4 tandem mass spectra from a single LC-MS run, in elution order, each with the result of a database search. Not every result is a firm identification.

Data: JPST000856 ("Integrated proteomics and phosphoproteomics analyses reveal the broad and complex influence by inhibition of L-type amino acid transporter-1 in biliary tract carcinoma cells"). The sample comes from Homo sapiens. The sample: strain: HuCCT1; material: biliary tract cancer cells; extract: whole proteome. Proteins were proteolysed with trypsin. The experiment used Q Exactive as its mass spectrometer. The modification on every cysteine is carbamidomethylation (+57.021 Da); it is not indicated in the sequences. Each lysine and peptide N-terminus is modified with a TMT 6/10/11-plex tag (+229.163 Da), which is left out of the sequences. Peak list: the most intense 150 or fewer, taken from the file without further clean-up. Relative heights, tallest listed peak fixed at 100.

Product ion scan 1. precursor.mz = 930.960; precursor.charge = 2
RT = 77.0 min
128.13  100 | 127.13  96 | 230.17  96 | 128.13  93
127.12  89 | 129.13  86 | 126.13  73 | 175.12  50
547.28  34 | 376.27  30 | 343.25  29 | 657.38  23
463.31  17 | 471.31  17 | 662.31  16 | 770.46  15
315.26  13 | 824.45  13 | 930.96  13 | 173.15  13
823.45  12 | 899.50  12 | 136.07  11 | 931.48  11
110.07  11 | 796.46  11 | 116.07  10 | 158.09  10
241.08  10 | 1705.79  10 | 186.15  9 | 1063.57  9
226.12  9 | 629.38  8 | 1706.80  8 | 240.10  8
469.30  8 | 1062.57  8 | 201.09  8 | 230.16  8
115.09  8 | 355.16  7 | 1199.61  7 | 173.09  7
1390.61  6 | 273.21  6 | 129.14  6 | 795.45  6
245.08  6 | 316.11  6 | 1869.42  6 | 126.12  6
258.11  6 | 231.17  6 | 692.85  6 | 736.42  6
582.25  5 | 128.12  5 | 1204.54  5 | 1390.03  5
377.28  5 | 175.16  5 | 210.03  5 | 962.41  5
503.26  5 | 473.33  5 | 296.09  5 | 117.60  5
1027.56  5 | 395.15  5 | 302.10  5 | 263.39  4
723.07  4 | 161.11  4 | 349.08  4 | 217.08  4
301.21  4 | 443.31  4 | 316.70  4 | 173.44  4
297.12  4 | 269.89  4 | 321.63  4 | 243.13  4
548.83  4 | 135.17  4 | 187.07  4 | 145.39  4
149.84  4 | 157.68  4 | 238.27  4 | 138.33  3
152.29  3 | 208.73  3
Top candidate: LQGQ(deam)LEQGDDTAAER
Match confidence: 0.98
Formula: C73[13C]4H126N21[15N]O31
Protein match: ATP-binding cassette sub-family F member 1 (ABCF1, Q8NE71)
Location: 397-411
Assignments: 126.12 (reporter) | 126.13 (reporter) | 127.12 (reporter) | 127.13 (reporter) | 128.12 (reporter) | 128.13 (reporter) | 128.13 (reporter) | 129.13 (reporter) | 129.14 (reporter) | 158.09 (y1-NH3) | 175.12 (y1) | 230.17 (cleaved tag) | 231.17 (cleaved tag M+1) | 315.26 (a1) | 343.25 (b1) | 443.31 (a2) | 471.31 (b2) | 547.28 (y5) | 629.38 (a4) | 657.38 (b4) | 662.31 (y6) | 770.46 (b5) | 899.50 (b6) | 930.96 (prec 2+) | 962.41 (y9) | 1027.56 (b7) | 1199.61 (b9) | 1204.54 (y11) | 1390.61 (y13)

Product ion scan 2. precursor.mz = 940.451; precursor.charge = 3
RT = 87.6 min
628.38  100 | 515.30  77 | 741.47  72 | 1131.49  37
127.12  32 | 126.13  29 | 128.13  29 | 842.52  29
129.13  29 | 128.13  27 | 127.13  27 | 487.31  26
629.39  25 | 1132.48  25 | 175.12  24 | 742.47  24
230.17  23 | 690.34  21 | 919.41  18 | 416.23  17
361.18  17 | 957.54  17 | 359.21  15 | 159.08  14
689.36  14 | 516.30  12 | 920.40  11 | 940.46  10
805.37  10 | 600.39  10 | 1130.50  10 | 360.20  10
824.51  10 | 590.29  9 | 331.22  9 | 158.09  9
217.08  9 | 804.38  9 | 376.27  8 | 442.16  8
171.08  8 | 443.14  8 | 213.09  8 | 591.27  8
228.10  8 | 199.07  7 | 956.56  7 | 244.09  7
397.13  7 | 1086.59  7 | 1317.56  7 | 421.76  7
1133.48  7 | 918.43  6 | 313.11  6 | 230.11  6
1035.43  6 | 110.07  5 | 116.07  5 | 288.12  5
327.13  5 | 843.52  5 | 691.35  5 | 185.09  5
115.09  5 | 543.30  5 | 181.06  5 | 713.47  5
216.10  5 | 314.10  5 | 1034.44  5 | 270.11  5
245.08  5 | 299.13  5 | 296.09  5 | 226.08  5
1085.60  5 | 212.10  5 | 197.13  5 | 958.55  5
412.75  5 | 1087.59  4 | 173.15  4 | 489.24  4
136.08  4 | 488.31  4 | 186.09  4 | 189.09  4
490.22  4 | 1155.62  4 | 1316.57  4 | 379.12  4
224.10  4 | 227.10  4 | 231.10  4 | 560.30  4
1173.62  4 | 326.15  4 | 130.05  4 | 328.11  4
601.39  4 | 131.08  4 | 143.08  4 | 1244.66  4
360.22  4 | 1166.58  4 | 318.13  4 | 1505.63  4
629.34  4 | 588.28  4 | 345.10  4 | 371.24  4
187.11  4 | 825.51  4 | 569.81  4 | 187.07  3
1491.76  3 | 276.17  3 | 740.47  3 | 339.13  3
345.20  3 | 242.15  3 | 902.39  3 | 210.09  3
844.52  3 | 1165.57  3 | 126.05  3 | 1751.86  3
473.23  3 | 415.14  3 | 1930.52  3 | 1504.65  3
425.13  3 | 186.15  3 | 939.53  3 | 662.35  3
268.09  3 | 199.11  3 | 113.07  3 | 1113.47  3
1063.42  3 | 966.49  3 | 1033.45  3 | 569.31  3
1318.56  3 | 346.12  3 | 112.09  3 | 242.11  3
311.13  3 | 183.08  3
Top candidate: EGVILTN(deam)ESAASTGQPDNDVTEGQ(deam)R
Match confidence: 0.60
Could also be: EGVILTN(deam)ESAASTGQPDN(deam)DVTEGQR (prob. 0.25)
These differ only in where the modification sits.
Protein match: RNA cytosine C(5)-methyltransferase NSUN2 (NSUN2, Q08J23)
Location: 713-737
Assignments for the leading candidate: 112.09 (imm. R-NH3) | 115.09 (int AA-CO) | 126.13 (reporter) | 127.12 (reporter) | 127.13 (reporter) | 128.13 (reporter) | 128.13 (reporter) | 129.13 (reporter) | 131.08 (int SA-CO) | 143.08 (int AA) | 158.09 (y1-NH3) | 159.08 (int SA) | 171.08 (int ST-H2O) | 175.12 (y1) | 185.09 (int PD-CO) | 186.09 (int GQ) | 187.07 (int EG) | 189.09 (int ST) | 199.07 (int TN(deam)-H2O) | 212.10 (int SAA-H2O) | 213.09 (int PD) | 217.08 (int TN(deam)) | 230.11 (int SAA) | 230.17 (cleaved tag) | 231.10 (int TE) | 245.08 (int N(deam)E) | 270.11 (int ESA-H2O) | 288.12 (int ESA) | 327.13 (int PDN) | 328.11 (int TN(deam)E-H2O) | 331.22 (a1) | 345.10 (int DND) | 346.12 (int TN(deam)E) | 359.21 (b1) | 360.22 (b1 M+1) | 361.18 (y3) | 416.23 (b2) | 442.16 (int PDND) | 487.31 (a3) | 488.31 (a3 M+1) | 490.22 (y4) | 515.30 (b3) | 516.30 (b3 M+1) | 591.27 (y5) | 600.39 (a4) | 601.39 (a4 M+1) | 628.38 (b4) | 629.39 (b4 M+1) | 690.34 (y6) | 691.35 (y6 M+1) | 713.47 (a5) | 741.47 (b5) | 742.47 (b5 M+1) | 805.37 (y7) | 824.51 (b6-H2O) | 825.51 (b6-H2O M+1) | 842.52 (b6) | 843.52 (b6 M+1) | 844.52 (b6 M+2) | 902.39 (y8-NH3) | 919.41 (y8) | 957.54 (b7) | 958.55 (b7 M+1) | 1034.44 (y9) | 1086.59 (b8) | 1087.59 (b8 M+1) | 1113.47 (y10-H2O) | 1131.49 (y10) | 1132.48 (y10 M+1) | 1133.48 (y10 M+2) | 1155.62 (b9-H2O) | 1173.62 (b9) | 1244.66 (b10) | 1316.57 (y12) | 1504.65 (y14)

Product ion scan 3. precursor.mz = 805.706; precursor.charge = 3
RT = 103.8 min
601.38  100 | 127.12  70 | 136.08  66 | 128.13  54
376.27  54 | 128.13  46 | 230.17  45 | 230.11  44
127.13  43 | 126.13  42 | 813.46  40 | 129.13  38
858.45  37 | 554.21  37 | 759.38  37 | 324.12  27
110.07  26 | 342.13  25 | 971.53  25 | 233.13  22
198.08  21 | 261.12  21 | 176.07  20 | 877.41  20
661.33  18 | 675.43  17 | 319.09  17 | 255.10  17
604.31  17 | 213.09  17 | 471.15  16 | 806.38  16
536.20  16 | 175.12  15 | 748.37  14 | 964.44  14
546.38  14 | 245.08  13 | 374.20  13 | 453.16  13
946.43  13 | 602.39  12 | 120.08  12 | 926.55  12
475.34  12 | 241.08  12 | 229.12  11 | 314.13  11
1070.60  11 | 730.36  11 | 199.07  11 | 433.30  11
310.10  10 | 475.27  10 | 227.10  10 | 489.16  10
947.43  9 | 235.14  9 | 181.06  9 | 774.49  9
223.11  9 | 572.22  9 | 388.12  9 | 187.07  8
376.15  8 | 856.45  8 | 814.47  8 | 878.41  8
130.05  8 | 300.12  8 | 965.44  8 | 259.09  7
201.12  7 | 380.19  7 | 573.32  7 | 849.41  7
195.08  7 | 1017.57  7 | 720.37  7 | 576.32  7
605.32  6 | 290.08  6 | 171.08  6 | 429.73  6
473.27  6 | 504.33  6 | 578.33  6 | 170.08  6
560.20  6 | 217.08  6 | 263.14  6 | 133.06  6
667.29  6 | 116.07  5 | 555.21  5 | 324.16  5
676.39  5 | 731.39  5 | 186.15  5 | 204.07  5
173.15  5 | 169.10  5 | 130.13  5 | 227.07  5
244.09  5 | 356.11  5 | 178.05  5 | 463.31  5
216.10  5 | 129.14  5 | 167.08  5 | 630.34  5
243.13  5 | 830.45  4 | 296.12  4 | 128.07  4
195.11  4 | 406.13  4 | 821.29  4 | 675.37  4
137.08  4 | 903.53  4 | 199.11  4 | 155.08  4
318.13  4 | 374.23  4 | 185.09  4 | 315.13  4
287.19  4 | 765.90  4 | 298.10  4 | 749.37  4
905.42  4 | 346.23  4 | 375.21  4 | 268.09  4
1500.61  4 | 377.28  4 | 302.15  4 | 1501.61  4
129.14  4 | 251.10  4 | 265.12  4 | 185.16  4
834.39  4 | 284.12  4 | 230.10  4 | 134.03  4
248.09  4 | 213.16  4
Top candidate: GSTEGSESYEEDPYLVVNPN
Match confidence: 0.90
Formula: C101[13C]4H156N23[15N]O41
Protein match: DNA replication licensing factor MCM6 (MCM6, Q14566)
Location: 797-816
Assignments: 126.13 (reporter) | 127.12 (reporter) | 127.13 (reporter) | 128.13 (reporter) | 128.13 (reporter) | 129.13 (reporter) | 129.14 (reporter) | 129.14 (reporter) | 130.13 (reporter) | 133.06 (y1) | 136.08 (imm. Y) | 137.08 (imm. Y M+1) | 213.09 (y2-NH3) | 230.11 (y2) | 230.17 (cleaved tag) | 287.19 (b1) | 346.23 (a2) | 374.23 (b2) | 475.27 (b3) | 576.32 (a4) | 604.31 (b4) | 605.32 (b4 M+1) | 661.33 (b5) | 720.37 (a6) | 730.36 (b6-H2O) | 748.37 (b6) | 749.37 (b6 M+1) | 849.41 (a7) | 877.41 (b7) | 878.41 (b7 M+1) | 946.43 (b8-H2O) | 947.43 (b8-H2O M+1) | 964.44 (b8) | 965.44 (b8 M+1) | 1500.61 (b12) | 1501.61 (b12 M+1)

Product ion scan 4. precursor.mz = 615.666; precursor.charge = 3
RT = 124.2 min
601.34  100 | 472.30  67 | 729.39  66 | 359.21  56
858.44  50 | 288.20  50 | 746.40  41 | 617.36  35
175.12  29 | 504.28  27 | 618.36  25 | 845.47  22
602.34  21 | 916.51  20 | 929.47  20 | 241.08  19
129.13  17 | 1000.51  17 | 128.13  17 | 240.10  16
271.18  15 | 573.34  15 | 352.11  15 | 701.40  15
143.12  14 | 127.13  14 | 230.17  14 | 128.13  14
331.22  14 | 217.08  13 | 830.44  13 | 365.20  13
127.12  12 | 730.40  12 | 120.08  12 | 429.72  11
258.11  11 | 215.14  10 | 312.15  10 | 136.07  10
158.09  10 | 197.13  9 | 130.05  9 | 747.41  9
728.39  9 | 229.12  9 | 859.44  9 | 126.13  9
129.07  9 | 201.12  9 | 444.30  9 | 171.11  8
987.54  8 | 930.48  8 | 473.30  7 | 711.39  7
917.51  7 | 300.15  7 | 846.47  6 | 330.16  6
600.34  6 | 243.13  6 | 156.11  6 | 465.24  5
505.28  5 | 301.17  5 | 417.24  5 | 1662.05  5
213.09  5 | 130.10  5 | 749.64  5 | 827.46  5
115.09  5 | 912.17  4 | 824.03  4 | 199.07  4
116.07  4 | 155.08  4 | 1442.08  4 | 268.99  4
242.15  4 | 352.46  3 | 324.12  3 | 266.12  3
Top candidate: EIEQEAAVELSQ(deam)LR
Match confidence: 0.99
Formula: C76[13C]4H134N19[15N]O29
Protein match: Cytochrome b-c1 complex subunit Rieske, mitochondrial (UQCRFS1, P47985)
Location: 183-196
Assignments: 126.13 (reporter) | 127.12 (reporter) | 127.13 (reporter) | 128.13 (reporter) | 128.13 (reporter) | 129.13 (reporter) | 143.12 (int AV-CO) | 158.09 (y1-NH3) | 171.11 (int AV) | 175.12 (y1) | 199.07 (int SQ(deam)-H2O) | 201.12 (int LS) | 215.14 (int IE-CO) | 217.08 (int SQ(deam)) | 229.12 (int VE) | 230.17 (cleaved tag) | 240.10 (int EQ-H2O) | 242.15 (int AAV) | 243.13 (int IE) | 258.11 (int EQ) | 271.18 (y2-NH3) | 288.20 (y2) | 300.15 (int AVE) | 312.15 (int ELS-H2O) | 330.16 (int ELS) | 331.22 (a1) | 359.21 (b1) | 417.24 (y3) | 444.30 (a2) | 472.30 (b2) | 473.30 (b2 M+1) | 504.28 (y4) | 505.28 (y4 M+1) | 573.34 (a3) | 601.34 (b3) | 602.34 (b3 M+1) | 617.36 (y5) | 618.36 (y5 M+1) | 701.40 (a4) | 711.39 (b4-H2O) | 728.39 (y6-H2O) | 729.39 (b4) | 730.40 (b4 M+1) | 746.40 (y6) | 747.41 (y6 M+1) | 827.46 (y7-H2O) | 830.44 (a5) | 845.47 (y7) | 846.47 (y7 M+1) | 858.44 (b5) | 859.44 (b5 M+1) | 916.51 (y8) | 917.51 (y8 M+1) | 929.47 (b6) | 930.48 (b6 M+1) | 987.54 (y9) | 1000.51 (b7)